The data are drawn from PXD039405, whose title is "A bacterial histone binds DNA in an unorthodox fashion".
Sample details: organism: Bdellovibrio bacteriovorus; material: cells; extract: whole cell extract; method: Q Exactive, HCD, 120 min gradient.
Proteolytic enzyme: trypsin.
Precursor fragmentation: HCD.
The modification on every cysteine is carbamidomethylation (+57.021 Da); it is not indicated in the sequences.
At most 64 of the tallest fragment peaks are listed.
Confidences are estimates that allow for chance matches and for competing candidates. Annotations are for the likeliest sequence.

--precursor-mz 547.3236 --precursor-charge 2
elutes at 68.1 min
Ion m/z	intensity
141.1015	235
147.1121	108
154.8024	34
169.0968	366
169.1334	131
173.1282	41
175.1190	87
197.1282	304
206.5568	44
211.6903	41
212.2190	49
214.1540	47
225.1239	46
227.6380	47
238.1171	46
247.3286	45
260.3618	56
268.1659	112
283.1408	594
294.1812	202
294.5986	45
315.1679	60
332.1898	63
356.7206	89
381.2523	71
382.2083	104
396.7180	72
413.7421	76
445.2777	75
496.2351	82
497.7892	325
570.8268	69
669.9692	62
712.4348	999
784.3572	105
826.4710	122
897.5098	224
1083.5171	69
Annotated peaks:
147.1121 y1 +K
332.1898 y3 +NA
445.2777 y4 +L
712.4348 y7 +PGI
356.7206 y7^2
826.4710 y8 +N
413.7421 y8^2
897.5098 y9 +A
497.7892 y10^2 +P
197.1282 b2 +VP
268.1659 b3 +A
382.2083 b4 +N
315.1679 y3-NH3
169.1334 a2
141.1015 PA-CO internal
169.0968 PA internal
283.1408 PAN internal
381.2523 PGIL internal
Best match: VPANPGILNAK [confident, 99%]
Calculated mass: 1092.6291 Da | Error: +3.2 ppm | Intensity explained: 76% | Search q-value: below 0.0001 | Protein: Small ribosomal subunit protein bS1 (rpsA, Q6MP05) | Protein's organism: Bdellovibrio bacteriovorus | Measured neutral mass: 1092.633 Da | Order not fixed by the main ion series: P5-I7, N9-A10